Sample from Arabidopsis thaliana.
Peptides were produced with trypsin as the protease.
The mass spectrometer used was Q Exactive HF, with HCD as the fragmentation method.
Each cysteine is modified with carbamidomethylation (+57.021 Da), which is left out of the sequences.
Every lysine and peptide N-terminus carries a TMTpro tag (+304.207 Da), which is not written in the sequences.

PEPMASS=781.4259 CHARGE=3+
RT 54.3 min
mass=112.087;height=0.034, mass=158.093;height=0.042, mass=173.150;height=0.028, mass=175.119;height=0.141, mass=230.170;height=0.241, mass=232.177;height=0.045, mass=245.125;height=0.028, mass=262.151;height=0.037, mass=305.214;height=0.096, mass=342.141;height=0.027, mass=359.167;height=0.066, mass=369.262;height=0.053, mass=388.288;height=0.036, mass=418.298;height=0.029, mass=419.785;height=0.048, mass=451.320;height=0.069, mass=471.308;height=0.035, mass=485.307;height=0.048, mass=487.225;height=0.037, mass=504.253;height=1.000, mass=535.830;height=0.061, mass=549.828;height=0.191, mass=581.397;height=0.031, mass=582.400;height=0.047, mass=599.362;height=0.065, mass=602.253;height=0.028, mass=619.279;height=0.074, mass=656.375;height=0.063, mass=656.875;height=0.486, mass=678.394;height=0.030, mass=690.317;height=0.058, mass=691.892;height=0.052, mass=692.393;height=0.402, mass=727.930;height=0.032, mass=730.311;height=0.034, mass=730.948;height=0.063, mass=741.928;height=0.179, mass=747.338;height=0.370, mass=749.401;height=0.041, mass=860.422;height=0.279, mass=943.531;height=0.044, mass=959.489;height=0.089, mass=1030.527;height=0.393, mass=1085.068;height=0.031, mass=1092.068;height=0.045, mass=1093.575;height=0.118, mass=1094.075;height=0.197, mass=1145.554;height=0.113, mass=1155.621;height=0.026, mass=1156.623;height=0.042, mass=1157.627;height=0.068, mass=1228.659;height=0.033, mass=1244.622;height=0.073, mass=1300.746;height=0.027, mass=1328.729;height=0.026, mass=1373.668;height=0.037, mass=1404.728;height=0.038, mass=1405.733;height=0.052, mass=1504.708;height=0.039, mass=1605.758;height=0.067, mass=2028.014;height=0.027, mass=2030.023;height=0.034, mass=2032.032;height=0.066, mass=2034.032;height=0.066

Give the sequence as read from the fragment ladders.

The 3+ precursor ion, m/z 781.4259, has neutral mass 2341.256 Da.

y ladder, read from the C-terminal end, beginning with water plus a proton (19.018):
y1 175.119: +156.101 = R
y2 262.151: +87.032 = S
y(n) 504.253: +242.102 = perhaps N + Q (order unknown)
y(n) 619.279: +115.026 = D
y(n) 690.317: +71.038 = A
y(n) 747.338: +57.021 = G
y(n) 860.422: +113.084 = L/I
y(n) 959.489: +99.067 = V
y(n) 1030.527: +71.038 = A
y(n) 1145.554: +115.027 = D
y(n) 1244.622: +99.068 = V
y(n) 1373.668: +129.046 = E
y(n) 1504.708: +131.040 = M
y(n) 1605.758: +101.050 = T
MH+ minus the last y ion: 736.51 = K(+304.21) with the terminal +304.21

Putting the steps together: KTMEVDAVLGAD[gap 242.102]SR. This is not a full sequence. Leu and Ile weigh the same, so both are written L.

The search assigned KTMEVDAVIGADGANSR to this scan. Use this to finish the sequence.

242.102 Da is GAN, whose residues add up to 242.102.
Its calculated mass is 2341.256 Da, and the precursor gives 2341.256.

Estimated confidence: near certain
Marked peaks:
mz,ion
175.119,y1
262.151,y2
504.253,y5
619.279,y6
690.317,y7
747.338,y8
860.422,y9
959.489,y10
1030.527,y11
1145.554,y12
1244.622,y13
1373.668,y14
1504.708,y15
1605.758,y16
369.262,b1 2+
419.785,b2 2+
485.307,b3 2+
549.828,b4 2+
599.362,b5 2+
656.875,b6 2+
692.393,b7 2+
741.928,b8 2+
158.093,y1-NH3
245.125,y2-NH3
359.167,y3-NH3
487.225,y5-NH3
602.253,y6-NH3
730.311,y8-NH3
112.087,imm(R-NH3)
305.214,cleaved tag